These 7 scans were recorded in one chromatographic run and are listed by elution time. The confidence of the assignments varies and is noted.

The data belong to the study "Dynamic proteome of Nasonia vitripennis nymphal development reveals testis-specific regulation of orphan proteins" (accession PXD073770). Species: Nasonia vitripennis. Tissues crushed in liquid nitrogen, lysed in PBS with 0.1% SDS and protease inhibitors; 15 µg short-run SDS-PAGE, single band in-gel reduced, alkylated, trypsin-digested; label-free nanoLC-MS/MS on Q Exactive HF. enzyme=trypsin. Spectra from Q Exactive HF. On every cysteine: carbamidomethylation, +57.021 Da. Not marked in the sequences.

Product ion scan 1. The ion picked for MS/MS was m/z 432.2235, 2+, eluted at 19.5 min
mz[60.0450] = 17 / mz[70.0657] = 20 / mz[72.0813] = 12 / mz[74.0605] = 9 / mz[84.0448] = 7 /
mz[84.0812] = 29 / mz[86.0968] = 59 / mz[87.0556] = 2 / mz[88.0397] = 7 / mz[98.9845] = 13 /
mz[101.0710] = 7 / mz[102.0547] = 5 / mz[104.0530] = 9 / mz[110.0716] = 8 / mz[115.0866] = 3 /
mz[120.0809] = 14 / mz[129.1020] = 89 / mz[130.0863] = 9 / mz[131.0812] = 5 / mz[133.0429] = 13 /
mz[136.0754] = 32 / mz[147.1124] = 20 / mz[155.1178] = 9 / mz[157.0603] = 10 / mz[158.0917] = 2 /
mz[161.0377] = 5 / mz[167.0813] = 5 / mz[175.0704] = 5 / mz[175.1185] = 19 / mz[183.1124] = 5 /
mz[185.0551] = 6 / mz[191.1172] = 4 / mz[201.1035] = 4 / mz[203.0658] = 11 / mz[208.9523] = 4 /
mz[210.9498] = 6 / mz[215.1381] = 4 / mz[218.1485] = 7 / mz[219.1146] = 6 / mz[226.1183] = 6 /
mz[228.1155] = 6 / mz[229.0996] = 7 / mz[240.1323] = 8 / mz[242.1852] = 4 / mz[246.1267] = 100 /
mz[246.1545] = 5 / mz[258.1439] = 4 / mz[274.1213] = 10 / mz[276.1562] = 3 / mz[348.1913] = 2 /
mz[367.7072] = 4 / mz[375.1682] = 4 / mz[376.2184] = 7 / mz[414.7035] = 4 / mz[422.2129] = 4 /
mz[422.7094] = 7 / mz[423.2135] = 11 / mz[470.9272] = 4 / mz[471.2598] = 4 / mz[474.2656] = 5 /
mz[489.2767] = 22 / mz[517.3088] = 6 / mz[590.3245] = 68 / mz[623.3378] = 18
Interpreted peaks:
175.1185 y1 +R
489.2767 y5
590.3245 y6 +T
274.1213 b2 +CI
375.1682 b3 +T
158.0917 y1-NH3
133.0429 a1
246.1267 a2
423.2135 prec-H2O++
240.1323 internal ASV-H2O
258.1439 internal ASV
60.0450 imm S
72.0813 imm V
74.0605 imm T
86.0968 imm L/I
Top candidate: CITGASVR
Posterior probability: 0.80

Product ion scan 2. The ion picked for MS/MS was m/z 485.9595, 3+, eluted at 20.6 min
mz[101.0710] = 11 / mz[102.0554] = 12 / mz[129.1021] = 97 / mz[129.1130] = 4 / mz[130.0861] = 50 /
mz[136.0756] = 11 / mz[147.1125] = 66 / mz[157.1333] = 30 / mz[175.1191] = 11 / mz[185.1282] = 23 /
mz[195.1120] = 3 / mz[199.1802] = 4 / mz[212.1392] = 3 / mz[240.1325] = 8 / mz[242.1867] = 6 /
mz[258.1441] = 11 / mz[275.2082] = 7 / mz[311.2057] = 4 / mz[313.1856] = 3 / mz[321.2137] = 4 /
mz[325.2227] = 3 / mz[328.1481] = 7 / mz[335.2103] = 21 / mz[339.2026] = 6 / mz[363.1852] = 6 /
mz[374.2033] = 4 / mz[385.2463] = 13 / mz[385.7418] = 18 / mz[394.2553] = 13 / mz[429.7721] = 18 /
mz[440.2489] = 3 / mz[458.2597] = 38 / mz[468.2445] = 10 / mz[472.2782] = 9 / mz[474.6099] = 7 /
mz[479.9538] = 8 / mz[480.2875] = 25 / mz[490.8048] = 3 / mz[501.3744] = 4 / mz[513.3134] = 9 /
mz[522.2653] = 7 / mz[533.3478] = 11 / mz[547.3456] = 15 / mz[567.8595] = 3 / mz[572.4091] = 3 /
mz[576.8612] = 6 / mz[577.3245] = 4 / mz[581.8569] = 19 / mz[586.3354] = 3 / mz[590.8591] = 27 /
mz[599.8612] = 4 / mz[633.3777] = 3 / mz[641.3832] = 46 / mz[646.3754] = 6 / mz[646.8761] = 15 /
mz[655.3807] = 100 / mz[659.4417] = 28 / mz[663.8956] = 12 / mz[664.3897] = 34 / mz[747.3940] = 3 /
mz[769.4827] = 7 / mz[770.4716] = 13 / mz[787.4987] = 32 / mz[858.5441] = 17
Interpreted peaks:
147.1125 y1 +K
363.1852 y3 +SE
577.3245 y5 +TL
472.2782 y8++ +RPL
586.3354 y10++ +LD
664.3897 y11++ +R
513.3134 b4
335.2103 b5++ +R
490.8048 b8++ +PLT
547.3456 b9++ +L
590.8591 b10++ +S
655.3807 b11++ +E
129.1021 y1-H2O
130.0861 y1-NH3
258.1441 y2-H2O
458.2597 y4-H2O
581.8569 b10-H2O++
646.3754 b11-H2O++
646.8761 b11-NH3++
479.9538 prec-H2O+++
480.2875 prec-NH3+++
102.0554 imm E
129.1130 imm R
Top candidate: KRLDRPLTLSEK
Posterior probability: 0.99
PTMs: none; Protein: Aconitate hydratase, mitochondrial (A0A7M7IW42)
Another precursor seems to contribute: LAQSAILKK, 2+, precursor 486.32. Ions: b2 185.1282, y2 275.2082, b3 313.1856, y4 501.3744, y5 572.4091, y6 659.4417, y7 787.4987, y8 858.5441

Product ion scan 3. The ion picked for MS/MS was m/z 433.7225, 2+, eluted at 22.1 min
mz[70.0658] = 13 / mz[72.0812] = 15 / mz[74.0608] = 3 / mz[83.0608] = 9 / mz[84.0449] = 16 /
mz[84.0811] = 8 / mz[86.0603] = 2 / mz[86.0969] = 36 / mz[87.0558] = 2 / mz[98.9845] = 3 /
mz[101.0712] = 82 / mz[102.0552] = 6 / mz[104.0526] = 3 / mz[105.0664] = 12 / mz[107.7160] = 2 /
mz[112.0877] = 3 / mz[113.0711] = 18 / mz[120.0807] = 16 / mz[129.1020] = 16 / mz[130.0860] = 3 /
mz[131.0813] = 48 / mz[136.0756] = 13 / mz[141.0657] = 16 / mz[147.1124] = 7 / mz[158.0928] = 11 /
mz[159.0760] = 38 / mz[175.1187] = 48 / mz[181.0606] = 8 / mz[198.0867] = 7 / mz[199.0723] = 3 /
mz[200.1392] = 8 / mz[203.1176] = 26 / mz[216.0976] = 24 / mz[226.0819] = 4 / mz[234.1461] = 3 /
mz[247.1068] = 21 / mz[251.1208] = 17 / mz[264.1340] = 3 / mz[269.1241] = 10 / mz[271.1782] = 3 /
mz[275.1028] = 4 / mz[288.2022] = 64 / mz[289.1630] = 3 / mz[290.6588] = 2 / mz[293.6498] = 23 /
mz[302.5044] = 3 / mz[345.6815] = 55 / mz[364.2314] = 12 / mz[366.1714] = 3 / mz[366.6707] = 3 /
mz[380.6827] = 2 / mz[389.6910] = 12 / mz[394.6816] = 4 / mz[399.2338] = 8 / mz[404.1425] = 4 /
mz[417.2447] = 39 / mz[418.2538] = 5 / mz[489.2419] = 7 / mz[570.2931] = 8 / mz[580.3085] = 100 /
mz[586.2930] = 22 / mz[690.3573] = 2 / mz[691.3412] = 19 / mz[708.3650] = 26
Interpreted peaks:
175.1187 y1 +R
288.2022 y2 +I
417.2447 y3 +E
580.3085 y4 +Y
290.6588 y4++
708.3650 y5 +Q
159.0760 b2 +AS
158.0928 y1-NH3
271.1782 y2-NH3
399.2338 y3-H2O
690.3573 y5-H2O
691.3412 y5-NH3
345.6815 y5-H2O++
389.6910 y6-NH3++
141.0657 b2-H2O
269.1241 b3-H2O
131.0813 a2
198.0867 internal SQ-H2O
216.0976 internal SQ
84.0449 imm E-H2O
86.0969 imm L/I
101.0712 imm Q
102.0552 imm E
112.0877 imm R-NH3
136.0756 imm Y
Top candidate: ASQYEIR
Posterior probability: 0.99
PTMs: none; Protein: Protein disulfide-isomerase A6 homolog (100113567, A0A7M7LJ81)

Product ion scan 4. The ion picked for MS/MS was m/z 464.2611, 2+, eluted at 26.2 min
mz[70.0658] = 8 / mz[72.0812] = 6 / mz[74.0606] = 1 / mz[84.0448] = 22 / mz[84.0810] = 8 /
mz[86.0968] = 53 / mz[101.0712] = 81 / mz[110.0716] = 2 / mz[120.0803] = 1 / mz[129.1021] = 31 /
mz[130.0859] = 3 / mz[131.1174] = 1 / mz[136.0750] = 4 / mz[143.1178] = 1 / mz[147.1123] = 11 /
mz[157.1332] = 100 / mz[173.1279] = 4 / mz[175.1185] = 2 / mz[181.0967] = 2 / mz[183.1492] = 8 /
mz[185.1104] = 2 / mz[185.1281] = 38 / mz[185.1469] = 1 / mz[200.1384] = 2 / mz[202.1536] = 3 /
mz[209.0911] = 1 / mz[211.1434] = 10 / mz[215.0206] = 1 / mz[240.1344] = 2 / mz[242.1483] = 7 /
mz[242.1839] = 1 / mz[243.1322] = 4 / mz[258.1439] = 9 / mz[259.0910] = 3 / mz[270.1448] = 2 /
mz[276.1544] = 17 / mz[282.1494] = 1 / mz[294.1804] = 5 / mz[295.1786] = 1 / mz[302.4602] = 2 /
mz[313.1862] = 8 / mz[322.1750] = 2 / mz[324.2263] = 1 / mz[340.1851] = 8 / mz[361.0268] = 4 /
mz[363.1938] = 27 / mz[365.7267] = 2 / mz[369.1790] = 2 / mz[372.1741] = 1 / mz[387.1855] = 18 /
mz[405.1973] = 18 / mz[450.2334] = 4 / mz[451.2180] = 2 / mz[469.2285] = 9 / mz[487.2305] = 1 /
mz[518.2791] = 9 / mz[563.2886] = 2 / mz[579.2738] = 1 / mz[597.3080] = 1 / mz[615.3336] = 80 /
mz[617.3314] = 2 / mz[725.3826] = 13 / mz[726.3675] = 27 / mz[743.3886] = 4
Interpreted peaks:
147.1123 y1 +K
276.1544 y2 +E
405.1973 y3 +E
518.2791 y4 +I
615.3336 y5 +P
743.3886 y6 +Q
185.1281 b2 +AL
313.1862 b3 +Q
129.1021 y1-H2O
130.0859 y1-NH3
258.1439 y2-H2O
387.1855 y3-H2O
725.3826 y6-H2O
726.3675 y6-NH3
363.1938 y6-H2O++
295.1786 b3-H2O
157.1332 a2
183.1492 internal PI-CO
211.1434 internal PI
242.1483 internal LQ
243.1322 internal IE
259.0910 internal EE
322.1750 internal PIE-H2O
340.1851 internal PIE
372.1741 internal IEE
469.2285 internal PIEE
70.0658 imm P
84.0448 imm E-H2O
84.0810 imm K-NH3
86.0968 imm L/I
101.0712 imm Q
Top candidate: ALQPIEEK
Posterior probability: 0.99
PTMs: none; Protein: Presequence protease, mitochondrial (100120144, A0A7M7G4T9)

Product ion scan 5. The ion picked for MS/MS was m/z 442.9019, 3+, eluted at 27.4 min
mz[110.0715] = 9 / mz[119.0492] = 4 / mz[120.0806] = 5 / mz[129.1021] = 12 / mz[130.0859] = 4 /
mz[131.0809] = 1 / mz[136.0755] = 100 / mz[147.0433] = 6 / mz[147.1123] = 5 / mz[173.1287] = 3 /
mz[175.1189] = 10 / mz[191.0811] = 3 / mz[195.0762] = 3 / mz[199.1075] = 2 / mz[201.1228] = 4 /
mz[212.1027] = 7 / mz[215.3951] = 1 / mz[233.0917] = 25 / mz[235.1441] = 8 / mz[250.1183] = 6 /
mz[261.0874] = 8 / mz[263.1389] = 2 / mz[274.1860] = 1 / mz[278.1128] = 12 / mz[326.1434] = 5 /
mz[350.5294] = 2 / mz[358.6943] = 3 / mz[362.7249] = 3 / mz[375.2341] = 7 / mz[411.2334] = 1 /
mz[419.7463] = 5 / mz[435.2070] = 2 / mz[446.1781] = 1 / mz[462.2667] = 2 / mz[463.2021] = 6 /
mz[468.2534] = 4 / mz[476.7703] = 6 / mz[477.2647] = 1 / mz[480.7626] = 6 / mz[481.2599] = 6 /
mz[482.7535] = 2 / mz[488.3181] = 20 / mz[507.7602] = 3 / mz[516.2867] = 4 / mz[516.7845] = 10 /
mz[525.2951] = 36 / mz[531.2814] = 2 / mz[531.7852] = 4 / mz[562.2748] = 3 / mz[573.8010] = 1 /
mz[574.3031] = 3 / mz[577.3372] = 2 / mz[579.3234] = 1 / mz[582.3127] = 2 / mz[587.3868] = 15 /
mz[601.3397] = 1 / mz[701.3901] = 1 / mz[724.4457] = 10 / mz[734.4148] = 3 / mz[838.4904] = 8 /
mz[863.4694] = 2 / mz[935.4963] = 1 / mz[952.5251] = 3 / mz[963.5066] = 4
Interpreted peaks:
175.1189 y1 +R
274.1860 y2 +V
375.2341 y3 +T
488.3181 y4 +L
587.3868 y5 +V
724.4457 y6 +H
362.7249 y6++
838.4904 y7 +N
419.7463 y7++
952.5251 y8 +N
476.7703 y8++
525.2951 y9++ +P
350.5294 y9+++
582.3127 y10++ +N
278.1128 b2 +YN
411.2334 y7-NH3++
935.4963 y8-NH3
468.2534 y8-NH3++
516.2867 y9-H2O++
516.7845 y9-NH3++
573.8010 y10-NH3++
261.0874 b2-NH3
250.1183 a2
173.1287 internal TV-CO
201.1228 internal TV
212.1027 internal NP
326.1434 internal NPN
463.2021 internal PNNH
562.2748 internal PNNHV
110.0715 imm H
136.0755 imm Y
Top candidate: YNPNNHVLTVR
Posterior probability: 0.99
PTMs: none; Protein: Glucosidase II subunit alpha (A0A7M6URH4)

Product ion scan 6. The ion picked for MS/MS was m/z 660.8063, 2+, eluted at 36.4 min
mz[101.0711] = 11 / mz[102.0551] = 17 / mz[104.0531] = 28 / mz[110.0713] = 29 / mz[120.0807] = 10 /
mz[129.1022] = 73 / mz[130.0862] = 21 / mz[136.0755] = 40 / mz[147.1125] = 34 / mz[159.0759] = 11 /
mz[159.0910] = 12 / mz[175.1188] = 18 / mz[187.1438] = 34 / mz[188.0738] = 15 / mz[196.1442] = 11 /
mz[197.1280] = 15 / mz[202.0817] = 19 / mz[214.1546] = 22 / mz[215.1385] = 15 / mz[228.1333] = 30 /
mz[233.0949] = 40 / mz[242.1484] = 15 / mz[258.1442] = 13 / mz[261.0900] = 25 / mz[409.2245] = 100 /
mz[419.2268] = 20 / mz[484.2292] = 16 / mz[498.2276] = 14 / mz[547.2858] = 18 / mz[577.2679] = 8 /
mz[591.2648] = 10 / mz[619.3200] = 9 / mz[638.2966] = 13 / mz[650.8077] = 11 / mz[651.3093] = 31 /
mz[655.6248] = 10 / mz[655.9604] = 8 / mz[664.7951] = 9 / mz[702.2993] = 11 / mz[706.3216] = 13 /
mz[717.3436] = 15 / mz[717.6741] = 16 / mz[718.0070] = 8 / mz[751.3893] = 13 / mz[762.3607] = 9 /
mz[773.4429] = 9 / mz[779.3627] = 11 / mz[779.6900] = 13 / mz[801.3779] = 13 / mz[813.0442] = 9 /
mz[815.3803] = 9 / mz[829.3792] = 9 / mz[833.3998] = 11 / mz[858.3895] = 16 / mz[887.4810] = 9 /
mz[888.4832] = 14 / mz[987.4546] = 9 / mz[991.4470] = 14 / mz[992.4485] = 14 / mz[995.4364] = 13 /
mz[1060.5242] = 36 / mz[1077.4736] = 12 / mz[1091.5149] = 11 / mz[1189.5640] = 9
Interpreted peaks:
147.1125 y1 +K
419.2268 y4 +SGQ
547.2858 y5 +Q
773.4429 y7 +II
888.4832 y8 +D
1060.5242 y10 +GD
1189.5640 y11 +E
261.0900 b2 +ME
129.1022 y1-H2O
130.0862 y1-NH3
258.1442 y2-NH3
233.0949 a2
101.0711 imm Q
102.0551 imm E
104.0531 imm M
Top candidate: MEGDDIIQSGQK
Posterior probability: 0.99
PTMs: none

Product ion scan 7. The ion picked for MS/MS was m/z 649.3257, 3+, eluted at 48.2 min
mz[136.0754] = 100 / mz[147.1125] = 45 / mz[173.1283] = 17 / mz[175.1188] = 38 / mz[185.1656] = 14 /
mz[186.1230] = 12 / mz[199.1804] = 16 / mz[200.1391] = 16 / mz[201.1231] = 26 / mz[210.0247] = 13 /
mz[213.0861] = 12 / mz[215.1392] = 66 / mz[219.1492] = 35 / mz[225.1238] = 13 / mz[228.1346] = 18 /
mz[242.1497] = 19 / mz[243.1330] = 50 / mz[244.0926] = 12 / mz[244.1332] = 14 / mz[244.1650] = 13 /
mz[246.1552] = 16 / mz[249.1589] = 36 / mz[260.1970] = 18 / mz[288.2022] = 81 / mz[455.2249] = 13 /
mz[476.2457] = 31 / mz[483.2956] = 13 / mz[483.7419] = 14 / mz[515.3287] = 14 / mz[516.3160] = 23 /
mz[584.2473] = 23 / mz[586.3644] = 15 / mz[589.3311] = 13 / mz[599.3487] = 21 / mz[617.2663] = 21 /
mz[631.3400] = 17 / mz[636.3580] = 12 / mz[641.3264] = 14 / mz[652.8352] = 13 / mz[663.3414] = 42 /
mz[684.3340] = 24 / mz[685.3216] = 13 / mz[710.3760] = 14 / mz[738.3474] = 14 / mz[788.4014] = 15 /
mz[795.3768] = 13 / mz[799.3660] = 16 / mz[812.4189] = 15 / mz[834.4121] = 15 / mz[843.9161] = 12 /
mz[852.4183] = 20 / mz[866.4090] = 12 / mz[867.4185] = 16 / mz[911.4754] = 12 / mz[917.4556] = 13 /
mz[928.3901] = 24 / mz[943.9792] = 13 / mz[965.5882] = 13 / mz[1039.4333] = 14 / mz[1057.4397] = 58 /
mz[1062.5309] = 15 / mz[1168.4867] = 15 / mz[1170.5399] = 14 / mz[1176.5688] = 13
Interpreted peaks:
175.1188 y1 +R
288.2022 y2 +L
516.3160 y4 +ID
663.3414 y5 +M(ox)
1062.5309 y9
1176.5688 y10 +N
652.8352 y11++ +K
852.4183 y15++
243.1330 b2 +LE
1170.5399 b11
599.3487 y5-CH4SO
843.9161 y15-NH3++
225.1238 b2-H2O
867.4185 b8-NH3
215.1392 a2
Top candidate: LEENGVKNGNDIM(ox)IDLR
Posterior probability: 0.99
PTMs: oxidation on M13